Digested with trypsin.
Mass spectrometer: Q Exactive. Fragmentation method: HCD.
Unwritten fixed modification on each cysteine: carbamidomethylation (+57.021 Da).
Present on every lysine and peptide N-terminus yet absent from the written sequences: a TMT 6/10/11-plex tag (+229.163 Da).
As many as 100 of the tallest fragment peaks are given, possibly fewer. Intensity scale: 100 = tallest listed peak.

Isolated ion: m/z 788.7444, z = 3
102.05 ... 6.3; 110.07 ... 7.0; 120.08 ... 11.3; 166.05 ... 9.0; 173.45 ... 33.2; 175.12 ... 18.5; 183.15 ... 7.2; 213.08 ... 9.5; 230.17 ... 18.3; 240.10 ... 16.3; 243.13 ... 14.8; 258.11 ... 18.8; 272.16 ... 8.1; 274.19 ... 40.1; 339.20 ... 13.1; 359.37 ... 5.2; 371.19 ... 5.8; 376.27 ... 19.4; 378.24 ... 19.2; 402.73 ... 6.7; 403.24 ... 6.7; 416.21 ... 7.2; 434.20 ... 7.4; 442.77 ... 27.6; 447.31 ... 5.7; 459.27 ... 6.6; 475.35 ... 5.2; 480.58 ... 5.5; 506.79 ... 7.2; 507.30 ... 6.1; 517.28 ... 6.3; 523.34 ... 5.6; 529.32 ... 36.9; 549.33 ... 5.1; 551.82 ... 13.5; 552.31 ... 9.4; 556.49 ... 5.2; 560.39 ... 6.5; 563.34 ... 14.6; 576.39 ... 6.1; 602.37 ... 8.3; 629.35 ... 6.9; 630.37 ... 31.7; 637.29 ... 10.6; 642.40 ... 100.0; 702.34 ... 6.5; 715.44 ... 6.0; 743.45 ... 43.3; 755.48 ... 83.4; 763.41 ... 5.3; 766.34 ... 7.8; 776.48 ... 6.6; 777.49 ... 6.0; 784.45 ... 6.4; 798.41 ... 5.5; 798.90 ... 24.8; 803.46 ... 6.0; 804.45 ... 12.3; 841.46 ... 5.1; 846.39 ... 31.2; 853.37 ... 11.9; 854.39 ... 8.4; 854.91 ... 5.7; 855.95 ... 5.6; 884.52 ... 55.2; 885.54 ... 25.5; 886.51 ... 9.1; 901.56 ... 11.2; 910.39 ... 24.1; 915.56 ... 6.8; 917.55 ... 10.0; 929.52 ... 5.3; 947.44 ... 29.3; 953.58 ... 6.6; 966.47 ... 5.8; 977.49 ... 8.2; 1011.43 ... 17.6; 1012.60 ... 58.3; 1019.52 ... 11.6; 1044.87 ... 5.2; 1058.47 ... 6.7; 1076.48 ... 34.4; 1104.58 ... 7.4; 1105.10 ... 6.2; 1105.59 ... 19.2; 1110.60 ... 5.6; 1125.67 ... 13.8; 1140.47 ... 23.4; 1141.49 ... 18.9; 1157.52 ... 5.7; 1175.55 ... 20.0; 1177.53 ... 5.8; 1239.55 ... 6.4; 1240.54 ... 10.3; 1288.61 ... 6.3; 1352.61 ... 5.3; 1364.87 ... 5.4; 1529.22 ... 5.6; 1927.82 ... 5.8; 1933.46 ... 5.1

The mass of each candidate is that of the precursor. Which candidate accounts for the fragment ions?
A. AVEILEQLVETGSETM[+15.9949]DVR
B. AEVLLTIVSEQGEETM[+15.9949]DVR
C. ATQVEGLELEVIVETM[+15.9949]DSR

Result: A, AVEILEQLVETGSETM[+15.9949]DVR.

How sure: confident, 99%
Peak labels: 642.40 (b4) | 755.48 (b5) | 1012.60 (b7) | 884.52 (b6) | 274.19 (y2) | 529.32 (b3) | 1076.48 (y10-CH4SO) | 846.39 (y8-CH4SO) | 947.44 (y9-CH4SO) | 910.39 (y8) | 1140.47 (y10) | 1175.55 (y11-CH4SO) | 175.12 (y1) | 230.17 (cleaved tag) | 1011.43 (y9) | 1125.67 (b8) | 853.37 (y7) | 637.29 (y5) | 766.34 (y6) | 702.34 (y6-CH4SO) | 1239.55 (y11) | 102.05 (immonium E) | 371.19 (int LEQ) | 1352.61 (y12)